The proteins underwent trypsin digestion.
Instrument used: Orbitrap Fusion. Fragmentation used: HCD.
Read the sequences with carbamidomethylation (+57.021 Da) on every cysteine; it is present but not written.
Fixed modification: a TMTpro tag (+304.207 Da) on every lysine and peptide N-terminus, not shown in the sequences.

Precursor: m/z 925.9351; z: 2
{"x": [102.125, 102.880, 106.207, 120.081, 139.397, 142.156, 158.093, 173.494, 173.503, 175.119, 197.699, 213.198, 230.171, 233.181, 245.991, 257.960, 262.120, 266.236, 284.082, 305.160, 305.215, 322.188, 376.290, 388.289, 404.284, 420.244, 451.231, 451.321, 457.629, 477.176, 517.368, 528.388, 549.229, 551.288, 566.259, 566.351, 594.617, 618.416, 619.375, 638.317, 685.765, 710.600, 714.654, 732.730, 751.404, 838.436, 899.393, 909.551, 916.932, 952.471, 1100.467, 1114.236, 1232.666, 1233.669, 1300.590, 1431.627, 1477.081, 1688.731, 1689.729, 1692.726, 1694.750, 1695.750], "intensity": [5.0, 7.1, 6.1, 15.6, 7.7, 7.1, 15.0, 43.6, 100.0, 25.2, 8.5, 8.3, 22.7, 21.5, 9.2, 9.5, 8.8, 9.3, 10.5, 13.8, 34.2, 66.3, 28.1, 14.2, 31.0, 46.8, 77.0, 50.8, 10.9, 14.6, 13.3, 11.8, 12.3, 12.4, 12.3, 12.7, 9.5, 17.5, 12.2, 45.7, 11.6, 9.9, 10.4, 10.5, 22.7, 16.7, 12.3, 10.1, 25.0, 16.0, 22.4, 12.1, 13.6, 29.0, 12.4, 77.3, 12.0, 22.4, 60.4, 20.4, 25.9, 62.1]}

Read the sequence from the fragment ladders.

Precursor at m/z 925.9351 and 2+, hence neutral mass 1849.856 Da.

y series, read from the C-terminus, beginning at water plus a proton (19.018):
y1 175.119: +156.101 = R
y2 322.188: +147.069 = F
y3 451.231: +129.043 = E
y4 566.259: +115.028 = D
y? 899.393: +333.134 = a gap that could be F + W, or M(+15.99) + W
y? 1100.467: +201.074 = a gap that could be N + S
y? 1300.590: +200.123 = a gap that could be L/I + S, or T + V
y? 1431.627: +131.037 = M
Taking the last y ion from MH+ leaves 419.24 = D with the terminal +304.21

The b series goes from the N-terminus, and its starting value is a proton (1.007):
b1 420.244: +419.237 = D with the terminal +304.21
b2 551.288: +131.044 = M
b3 638.317: +87.029 = S
b4 751.404: +113.087 = L/I
b5 838.436: +87.032 = S
b6 952.471: +114.035 = N

From these steps alone: DMSLSN[333.134]DEFR. I and L are not distinguished.

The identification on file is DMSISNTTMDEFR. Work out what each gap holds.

333.134: TTM, 333.136 by calculation
Calculated mass 1849.851 Da; observed 1849.856 Da.

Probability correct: 0.99
Peaks accounted for: 120.081 -> Imm-F, 158.093 -> y1-17, 175.119 -> y1, 305.160 -> y2-17, 305.215 -> tag ion, 322.188 -> y2, 420.244 -> b1, 451.231 -> y3, 549.229 -> y4-17, 551.288 -> b2, 566.259 -> y4, 638.317 -> b3, 751.404 -> b4, 838.436 -> b5, 899.393 -> y7, 916.932 -> parent-18^2, 952.471 -> b6, 1100.467 -> y9, 1300.590 -> y11, 1431.627 -> y12